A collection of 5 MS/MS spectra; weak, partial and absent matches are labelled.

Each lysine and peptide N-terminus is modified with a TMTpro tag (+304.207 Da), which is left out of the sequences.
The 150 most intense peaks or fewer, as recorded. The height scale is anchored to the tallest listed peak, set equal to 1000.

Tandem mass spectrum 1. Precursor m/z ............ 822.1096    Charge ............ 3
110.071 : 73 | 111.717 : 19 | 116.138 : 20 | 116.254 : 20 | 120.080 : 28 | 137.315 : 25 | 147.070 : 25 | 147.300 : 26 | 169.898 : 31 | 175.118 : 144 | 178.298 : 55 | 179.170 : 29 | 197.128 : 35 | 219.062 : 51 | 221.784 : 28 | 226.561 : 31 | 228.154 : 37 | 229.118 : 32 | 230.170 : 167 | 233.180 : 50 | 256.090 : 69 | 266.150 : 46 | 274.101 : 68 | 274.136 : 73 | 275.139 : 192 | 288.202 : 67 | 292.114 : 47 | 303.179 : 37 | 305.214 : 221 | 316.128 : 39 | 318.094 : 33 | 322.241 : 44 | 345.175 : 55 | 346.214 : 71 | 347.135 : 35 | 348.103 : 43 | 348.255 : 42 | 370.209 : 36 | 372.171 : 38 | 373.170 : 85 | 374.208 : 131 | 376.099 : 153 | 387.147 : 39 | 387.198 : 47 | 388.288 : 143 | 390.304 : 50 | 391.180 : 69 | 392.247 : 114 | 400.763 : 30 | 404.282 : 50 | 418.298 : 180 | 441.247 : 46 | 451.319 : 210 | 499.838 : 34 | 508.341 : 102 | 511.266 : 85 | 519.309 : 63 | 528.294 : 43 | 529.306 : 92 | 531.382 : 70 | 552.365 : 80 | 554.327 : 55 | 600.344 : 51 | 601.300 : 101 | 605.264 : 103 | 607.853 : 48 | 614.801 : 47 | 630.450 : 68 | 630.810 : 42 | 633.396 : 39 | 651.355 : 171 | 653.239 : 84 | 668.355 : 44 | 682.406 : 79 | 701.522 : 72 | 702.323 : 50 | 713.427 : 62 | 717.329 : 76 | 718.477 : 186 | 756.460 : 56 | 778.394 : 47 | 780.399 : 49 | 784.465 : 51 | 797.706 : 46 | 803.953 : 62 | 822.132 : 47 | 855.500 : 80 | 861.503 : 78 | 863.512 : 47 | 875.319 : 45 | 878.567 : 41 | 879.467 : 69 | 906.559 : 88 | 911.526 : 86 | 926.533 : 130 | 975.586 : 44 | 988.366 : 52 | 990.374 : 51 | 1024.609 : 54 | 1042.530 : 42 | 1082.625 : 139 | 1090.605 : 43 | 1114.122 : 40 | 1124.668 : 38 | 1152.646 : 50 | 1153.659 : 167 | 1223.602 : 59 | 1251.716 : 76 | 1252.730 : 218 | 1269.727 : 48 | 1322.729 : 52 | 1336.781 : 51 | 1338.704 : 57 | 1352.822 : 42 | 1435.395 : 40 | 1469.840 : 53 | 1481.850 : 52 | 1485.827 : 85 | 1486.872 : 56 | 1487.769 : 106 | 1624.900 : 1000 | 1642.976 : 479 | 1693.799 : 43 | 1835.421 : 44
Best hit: no peptide assigned

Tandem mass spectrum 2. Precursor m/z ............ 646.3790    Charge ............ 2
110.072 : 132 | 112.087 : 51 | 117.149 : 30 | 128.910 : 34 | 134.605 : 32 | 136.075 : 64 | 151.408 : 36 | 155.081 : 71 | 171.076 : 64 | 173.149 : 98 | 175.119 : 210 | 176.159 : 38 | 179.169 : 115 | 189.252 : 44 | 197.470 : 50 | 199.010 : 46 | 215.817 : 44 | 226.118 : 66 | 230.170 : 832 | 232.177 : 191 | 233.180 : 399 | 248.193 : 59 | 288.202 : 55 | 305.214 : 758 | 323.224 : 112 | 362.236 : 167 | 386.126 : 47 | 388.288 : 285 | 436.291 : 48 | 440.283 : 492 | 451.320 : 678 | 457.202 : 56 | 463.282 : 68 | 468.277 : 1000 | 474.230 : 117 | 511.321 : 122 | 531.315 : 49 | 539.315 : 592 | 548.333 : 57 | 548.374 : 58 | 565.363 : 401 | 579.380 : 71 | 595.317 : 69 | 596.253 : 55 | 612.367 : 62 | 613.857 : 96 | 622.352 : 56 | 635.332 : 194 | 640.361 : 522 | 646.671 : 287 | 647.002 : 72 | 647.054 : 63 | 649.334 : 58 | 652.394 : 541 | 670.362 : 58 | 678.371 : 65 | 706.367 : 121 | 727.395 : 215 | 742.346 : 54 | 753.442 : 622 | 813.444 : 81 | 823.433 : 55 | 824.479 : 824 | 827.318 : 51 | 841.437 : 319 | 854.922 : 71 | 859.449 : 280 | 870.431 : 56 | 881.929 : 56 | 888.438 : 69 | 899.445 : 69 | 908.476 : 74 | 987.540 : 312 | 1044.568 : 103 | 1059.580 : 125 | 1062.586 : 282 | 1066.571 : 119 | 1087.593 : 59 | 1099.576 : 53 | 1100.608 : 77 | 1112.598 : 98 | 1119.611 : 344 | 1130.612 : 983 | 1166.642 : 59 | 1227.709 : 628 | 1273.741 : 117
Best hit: not identified

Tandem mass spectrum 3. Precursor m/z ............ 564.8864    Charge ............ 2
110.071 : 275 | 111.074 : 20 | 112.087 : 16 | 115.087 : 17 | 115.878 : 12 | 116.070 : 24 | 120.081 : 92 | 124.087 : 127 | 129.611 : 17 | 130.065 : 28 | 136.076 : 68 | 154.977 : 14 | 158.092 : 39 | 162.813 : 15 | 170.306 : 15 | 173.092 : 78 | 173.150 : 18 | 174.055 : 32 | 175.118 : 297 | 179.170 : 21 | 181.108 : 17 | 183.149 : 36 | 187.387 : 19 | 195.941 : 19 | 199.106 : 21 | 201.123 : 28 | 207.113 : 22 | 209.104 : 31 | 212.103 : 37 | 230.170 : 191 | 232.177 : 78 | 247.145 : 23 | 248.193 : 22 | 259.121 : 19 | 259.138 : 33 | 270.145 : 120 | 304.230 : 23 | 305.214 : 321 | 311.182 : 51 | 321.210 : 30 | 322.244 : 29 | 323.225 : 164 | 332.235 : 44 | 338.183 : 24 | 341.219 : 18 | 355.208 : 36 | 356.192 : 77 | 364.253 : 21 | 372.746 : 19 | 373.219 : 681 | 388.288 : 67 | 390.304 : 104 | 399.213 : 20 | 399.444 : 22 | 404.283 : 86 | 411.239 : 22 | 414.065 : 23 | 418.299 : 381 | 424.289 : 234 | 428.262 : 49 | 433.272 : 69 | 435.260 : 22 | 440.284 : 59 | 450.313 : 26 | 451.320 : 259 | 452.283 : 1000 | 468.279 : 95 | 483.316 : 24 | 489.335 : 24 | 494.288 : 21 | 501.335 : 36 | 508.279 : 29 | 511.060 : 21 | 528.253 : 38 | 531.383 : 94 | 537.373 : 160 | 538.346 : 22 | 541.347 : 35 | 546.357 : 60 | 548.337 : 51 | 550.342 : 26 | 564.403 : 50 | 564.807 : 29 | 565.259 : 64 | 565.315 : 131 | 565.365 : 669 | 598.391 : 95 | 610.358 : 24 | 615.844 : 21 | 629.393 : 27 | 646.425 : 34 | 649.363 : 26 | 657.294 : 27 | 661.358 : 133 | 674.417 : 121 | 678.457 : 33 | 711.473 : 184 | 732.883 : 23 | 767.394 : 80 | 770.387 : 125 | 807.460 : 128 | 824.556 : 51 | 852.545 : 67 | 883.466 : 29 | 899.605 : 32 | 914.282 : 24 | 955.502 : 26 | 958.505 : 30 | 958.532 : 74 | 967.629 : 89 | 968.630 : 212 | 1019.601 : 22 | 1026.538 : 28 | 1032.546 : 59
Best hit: unknown

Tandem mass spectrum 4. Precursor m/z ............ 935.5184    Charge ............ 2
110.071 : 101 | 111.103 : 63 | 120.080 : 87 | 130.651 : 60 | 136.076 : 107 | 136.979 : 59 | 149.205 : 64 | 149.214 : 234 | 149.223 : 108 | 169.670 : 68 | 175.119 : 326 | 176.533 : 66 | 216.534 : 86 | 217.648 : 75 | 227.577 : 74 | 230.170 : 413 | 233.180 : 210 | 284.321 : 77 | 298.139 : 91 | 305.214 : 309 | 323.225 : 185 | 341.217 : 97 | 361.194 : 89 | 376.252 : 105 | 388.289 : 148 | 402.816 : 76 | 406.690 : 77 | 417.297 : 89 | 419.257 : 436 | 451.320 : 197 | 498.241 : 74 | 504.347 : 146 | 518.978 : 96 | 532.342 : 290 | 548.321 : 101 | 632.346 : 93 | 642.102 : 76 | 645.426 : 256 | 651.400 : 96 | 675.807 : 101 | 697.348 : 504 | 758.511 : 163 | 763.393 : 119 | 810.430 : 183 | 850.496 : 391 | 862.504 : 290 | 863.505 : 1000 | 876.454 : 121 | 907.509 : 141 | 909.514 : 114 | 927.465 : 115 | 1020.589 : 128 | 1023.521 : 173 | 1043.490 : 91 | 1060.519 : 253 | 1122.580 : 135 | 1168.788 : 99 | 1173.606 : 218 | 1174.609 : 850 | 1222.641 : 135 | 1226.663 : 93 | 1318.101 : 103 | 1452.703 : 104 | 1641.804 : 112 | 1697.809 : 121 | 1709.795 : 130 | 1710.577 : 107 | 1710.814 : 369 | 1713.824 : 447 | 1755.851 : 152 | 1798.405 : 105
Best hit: unidentified

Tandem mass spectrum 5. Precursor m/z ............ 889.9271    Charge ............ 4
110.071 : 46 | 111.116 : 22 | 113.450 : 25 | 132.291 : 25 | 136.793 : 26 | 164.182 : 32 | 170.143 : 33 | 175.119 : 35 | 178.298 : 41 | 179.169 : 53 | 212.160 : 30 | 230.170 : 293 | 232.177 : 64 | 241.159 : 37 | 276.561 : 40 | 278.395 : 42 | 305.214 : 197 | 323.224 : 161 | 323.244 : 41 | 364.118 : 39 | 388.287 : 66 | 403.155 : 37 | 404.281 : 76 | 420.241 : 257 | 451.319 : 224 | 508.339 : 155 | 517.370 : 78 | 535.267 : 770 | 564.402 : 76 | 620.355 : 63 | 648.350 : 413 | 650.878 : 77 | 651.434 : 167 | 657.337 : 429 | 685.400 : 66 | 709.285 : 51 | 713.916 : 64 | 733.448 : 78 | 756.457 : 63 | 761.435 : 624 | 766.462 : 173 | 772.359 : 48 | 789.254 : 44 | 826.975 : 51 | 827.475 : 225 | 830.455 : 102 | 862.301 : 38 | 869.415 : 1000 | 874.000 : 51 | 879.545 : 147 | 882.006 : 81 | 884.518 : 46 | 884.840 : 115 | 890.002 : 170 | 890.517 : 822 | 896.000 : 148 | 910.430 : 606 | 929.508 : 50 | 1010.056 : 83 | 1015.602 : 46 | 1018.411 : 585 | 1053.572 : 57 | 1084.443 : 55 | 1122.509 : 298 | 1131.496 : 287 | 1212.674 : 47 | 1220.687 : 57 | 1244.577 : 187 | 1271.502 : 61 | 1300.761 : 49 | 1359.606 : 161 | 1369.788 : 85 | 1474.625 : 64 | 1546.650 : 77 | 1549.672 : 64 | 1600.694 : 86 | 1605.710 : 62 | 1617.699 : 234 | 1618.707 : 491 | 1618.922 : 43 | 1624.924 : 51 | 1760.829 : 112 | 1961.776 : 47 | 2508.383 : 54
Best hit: not identified

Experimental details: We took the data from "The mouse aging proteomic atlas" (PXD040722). The sample analysed here came from Mus musculus. Peptides were produced with trypsin as the protease. Mass spectrometer: Orbitrap Fusion Lumos.